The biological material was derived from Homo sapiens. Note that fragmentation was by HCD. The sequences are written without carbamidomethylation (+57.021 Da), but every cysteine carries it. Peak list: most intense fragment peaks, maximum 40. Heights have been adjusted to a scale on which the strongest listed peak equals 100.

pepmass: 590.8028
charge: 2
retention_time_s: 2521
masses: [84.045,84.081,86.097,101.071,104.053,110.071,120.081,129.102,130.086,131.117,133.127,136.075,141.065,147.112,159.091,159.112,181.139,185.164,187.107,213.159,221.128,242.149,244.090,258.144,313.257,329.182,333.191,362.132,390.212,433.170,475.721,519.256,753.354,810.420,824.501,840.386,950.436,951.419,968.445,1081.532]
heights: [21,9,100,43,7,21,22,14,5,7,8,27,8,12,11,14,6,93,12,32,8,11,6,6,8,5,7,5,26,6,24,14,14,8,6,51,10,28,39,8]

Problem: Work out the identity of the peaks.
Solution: 84.045 [imm(E-H2O)]; 84.081 [imm(K-NH3)]; 86.097 [imm(L/I)]; 101.071 [imm(Q)]; 129.102 [y1-H2O]; 130.086 [y1-NH3]; 136.075 [imm(Y)]; 147.112 [y1]; 159.091 [imm(W)]; 185.164 [a2]; 213.159 [b2]; 242.149 [int LQ]; 329.182 [int LQS]; 333.191 [y2]; 390.212 [y3]; 475.721 [y8-H2O²⁺]; 519.256 [y4]; 753.354 [y6]; 840.386 [y7]; 950.436 [y8-H2O]; 951.419 [y8-NH3]; 968.445 [y8]; 1081.532 [y9]

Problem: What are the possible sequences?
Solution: VLQSYAEGWK (99%)